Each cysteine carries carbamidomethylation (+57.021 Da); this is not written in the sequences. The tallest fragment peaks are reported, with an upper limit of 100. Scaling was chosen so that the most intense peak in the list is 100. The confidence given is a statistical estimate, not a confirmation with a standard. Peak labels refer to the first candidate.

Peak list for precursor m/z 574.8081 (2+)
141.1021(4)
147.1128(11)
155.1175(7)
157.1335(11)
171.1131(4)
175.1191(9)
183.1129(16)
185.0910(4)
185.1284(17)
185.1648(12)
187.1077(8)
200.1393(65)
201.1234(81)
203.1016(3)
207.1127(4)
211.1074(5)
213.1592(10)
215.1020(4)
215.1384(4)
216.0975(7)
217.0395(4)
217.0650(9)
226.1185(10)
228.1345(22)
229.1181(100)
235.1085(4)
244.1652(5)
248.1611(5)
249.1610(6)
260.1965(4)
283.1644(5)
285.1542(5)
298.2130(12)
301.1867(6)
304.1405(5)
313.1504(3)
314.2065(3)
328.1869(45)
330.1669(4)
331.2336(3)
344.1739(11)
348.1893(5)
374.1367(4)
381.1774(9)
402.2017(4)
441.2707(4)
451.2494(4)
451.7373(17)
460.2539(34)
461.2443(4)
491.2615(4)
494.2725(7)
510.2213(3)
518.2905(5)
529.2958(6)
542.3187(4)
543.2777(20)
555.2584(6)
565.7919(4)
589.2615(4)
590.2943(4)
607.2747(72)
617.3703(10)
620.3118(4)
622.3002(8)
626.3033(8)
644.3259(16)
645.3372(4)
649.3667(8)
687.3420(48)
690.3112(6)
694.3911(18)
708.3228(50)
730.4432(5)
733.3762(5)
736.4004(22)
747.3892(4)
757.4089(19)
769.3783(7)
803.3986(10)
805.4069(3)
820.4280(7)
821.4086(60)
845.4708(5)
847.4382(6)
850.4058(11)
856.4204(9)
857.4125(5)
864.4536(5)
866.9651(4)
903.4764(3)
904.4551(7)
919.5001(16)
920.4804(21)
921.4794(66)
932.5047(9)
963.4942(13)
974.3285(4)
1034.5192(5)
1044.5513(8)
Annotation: 147.1128 (y(1) +K), 260.1965 (y(2) +L), 331.2336 (y(3) +A), 649.3667 (y(6) +GNF), 736.4004 (y(7) +S), 864.4536 (y(8) +Q), 921.4794 (y(9) +G), 461.2443 (y(9)^2), 228.1345 (b(2) +NL), 285.1542 (b(3) +G), 314.2065 (y(3)-NH3), 847.4382 (y(8)-NH3), 903.4764 (y(9)-H2O), 904.4551 (y(9)-NH3), 211.1074 (b(2)-NH3), 200.1393 (a(2))
Shortlist:
- NLGQSGNFALK	0.99
Formula: C50H81N15O16
Calculated mass: 1147.5986 Da
Mass error: +2.7 ppm
Backbone bonds with an ion: 7 of 10
Protein match: Nesprin-2 (SYNE2, F1MF78)
Observed mass: 1147.602 Da
Stretches of unproven order: N1-L2, G6-F8

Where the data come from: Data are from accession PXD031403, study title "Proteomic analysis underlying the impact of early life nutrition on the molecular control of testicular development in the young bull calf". The sample was obtained from Bos taurus. Experimental condition: material: testes parenchyma. The peptides result from digestion with trypsin. Spectra were acquired by HCD fragmentation; the instrument was Q Exactive.